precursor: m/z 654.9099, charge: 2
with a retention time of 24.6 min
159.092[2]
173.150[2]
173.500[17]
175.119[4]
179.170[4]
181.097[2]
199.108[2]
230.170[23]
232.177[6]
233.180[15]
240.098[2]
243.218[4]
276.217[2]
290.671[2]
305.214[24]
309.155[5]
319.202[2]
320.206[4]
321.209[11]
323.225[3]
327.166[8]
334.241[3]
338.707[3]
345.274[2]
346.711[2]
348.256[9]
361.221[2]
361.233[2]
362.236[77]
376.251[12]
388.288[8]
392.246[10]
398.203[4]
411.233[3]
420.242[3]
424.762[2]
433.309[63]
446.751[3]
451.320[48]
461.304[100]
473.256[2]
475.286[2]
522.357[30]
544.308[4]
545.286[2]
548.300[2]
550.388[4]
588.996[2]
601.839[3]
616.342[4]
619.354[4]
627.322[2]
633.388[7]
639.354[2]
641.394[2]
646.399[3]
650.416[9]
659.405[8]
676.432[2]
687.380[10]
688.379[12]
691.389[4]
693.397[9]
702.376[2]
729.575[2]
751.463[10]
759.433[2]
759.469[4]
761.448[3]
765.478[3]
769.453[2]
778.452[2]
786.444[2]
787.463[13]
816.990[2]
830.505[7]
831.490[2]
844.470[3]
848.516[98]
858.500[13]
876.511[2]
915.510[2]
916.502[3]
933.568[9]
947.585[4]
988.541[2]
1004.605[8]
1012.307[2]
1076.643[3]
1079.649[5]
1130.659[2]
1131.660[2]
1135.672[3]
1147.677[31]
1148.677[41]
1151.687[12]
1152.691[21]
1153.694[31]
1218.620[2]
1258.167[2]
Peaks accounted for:
| m/z | ion |
|---|---|
| 181.097 | internal PT-H2O |
| 199.108 | internal PT |
| 305.214 | intact tag |
| 309.155 | internal PTQ-H2O |
| 327.166 | internal PTQ |
| 334.241 | a1 |
| 362.236 | b1 |
| 398.203 | internal PTQA |
| 424.762 | y5++ |
| 433.309 | a2 |
| 451.320 | y1 |
| 461.304 | b2 |
| 522.357 | y2 |
| 633.388 | y3-NH3 |
| 641.394 | b4-H2O |
| 646.399 | p-NH3++ |
| 650.416 | y3 |
| 659.405 | b4 |
| 751.463 | y4 |
| 759.469 | a5 |
| 769.453 | b5-H2O |
| 787.463 | b5 |
| 830.505 | y5-H2O |
| 831.490 | y5-NH3 |
| 848.516 | y5 |
| 858.500 | b6 |
| 947.585 | y6 |
Best hit: [TMTpro]-GVPTQAK[TMTpro]
Certainty: 0.99
Modified residues: a TMTpro tag on the N-terminus and a TMTpro tag on K7 | Calculated mass: 1307.8058 Da | Mass error: -0.4 ppm | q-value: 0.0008 | Source protein: Transforming growth factor beta-1-induced transcript 1 protein (Tgfb1i1, Q99PD6) | Observed mass: 1307.805 Da

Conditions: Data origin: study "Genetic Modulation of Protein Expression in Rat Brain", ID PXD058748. Origin (species): Rattus norvegicus. Recorded for this sample: material: whole brain. The proteins underwent trypsin digestion. Recorded with HCD fragmentation (instrument: Orbitrap Fusion).